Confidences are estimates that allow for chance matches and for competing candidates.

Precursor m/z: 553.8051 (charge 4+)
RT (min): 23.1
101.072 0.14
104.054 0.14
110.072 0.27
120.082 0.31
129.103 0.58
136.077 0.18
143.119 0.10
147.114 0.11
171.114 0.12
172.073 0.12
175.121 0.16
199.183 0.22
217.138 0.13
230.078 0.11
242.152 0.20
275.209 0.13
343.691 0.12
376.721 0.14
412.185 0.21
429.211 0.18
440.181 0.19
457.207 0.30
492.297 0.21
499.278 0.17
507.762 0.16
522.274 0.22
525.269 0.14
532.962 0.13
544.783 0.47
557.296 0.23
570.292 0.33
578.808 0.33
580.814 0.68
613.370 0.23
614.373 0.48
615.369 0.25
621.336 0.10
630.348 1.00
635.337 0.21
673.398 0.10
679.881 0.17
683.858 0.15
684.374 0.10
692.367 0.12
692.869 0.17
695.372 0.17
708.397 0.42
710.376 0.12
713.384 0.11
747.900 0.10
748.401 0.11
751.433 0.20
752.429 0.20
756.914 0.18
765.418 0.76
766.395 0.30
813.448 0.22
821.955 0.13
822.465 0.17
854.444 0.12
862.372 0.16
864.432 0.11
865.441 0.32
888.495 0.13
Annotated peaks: {"147.11": "y1 +K", "275.21": "y2 +K", "242.15": "y4^2+ +AH", "499.28": "y9^2+", "580.81": "y10^2+ +Y", "630.35": "y11^2+ +V", "679.88": "y12^2+ +V", "708.40": "y13^2+ +G", "765.42": "y14^2+ +N", "821.96": "y15^2+ +I", "695.37": "y19^3+", "457.21": "b5", "570.29": "b6 +L", "854.44": "b9 +ING", "865.44": "b17^2+", "129.10": "y1-18", "621.34": "y11-18^2+", "756.91": "y14-17^2+", "813.45": "y15-17^2+", "440.18": "b5-17", "101.07": "a2", "429.21": "a5", "172.07": "int(NG)", "230.08": "int(DN)", "110.07": "immonium H", "136.08": "immonium Y"}
Putative peptide: AGDNVLINGVVYTARDAAHKK
Probability correct: 99%
Mods: none | Monoisotopic mass: 2211.1760 Da | Error: +6.9 ppm | Explained intensity: 51% | Source protein: Fumarate hydratase (DEACI_0124, A0A8S0W1L4) | Residues: 21-41

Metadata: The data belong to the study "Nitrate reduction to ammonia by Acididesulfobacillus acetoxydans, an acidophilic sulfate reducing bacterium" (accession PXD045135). Origin (species): Acididesulfobacillus acetoxydans. Experimental condition: strain: DSM 29876; material: cells; medium: anoxic basal medium with glycerol and yeast extract; time: mid-exponential phase; treatment: sulfate as electron acceptor (20 mM sulfate). The digest was prepared with trypsin. Instrument used: Orbitrap Exploris 480. Fragmentation used: HCD.